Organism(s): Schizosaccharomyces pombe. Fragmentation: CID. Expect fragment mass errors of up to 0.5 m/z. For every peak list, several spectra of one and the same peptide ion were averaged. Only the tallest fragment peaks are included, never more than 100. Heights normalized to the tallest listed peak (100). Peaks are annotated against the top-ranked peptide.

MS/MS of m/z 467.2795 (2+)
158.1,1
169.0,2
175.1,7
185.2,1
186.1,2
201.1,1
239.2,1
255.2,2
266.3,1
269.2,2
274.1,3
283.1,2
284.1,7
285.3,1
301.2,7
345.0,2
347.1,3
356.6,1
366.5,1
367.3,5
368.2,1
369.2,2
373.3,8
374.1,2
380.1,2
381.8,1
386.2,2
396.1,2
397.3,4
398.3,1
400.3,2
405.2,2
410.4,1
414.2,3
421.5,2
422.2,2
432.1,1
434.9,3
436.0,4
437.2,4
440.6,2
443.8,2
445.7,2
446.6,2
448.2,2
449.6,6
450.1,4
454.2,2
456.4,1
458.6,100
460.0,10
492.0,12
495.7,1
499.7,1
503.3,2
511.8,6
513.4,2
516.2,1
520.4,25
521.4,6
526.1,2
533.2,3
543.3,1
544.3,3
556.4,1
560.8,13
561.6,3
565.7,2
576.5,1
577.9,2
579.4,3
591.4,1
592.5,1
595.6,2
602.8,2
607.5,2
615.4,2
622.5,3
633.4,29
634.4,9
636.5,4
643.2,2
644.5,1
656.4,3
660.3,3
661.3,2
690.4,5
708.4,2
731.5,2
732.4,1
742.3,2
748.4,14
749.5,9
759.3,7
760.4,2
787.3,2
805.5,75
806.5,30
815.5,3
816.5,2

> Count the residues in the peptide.
Number of residues: 8.

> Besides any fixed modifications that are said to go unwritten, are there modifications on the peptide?
No reportable modification.

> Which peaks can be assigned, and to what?
175.1 -> y(1)+; 284.1 -> b(3)-NH3+; 301.2 -> b(3)+; 373.3 -> y(3)+; 374.1 -> y(3)+ 13C; 397.3 -> b(4)-NH3+; 398.3 -> b(4)-NH3+ 13C; 414.2 -> b(4)+; 458.6 -> p-H2O++; 520.4 -> y(4)+; 521.4 -> y(4)+ 13C; 544.3 -> b(5)-NH3+; 633.4 -> y(5)+; 634.4 -> y(5)+ 13C; 660.3 -> b(6)+; 748.4 -> y(6)+; 749.5 -> y(6)+ 13C; 805.5 -> y(7)+; 806.5 -> y(7)+ 13C

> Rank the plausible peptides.
KGDLFVVR
Conf.: 99%
Not ruled out: -

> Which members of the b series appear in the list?
b3, b4 and b6.

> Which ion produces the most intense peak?
m/z 458.6 corresponds to p-H2O++, i.e. the whole peptide after loss of water.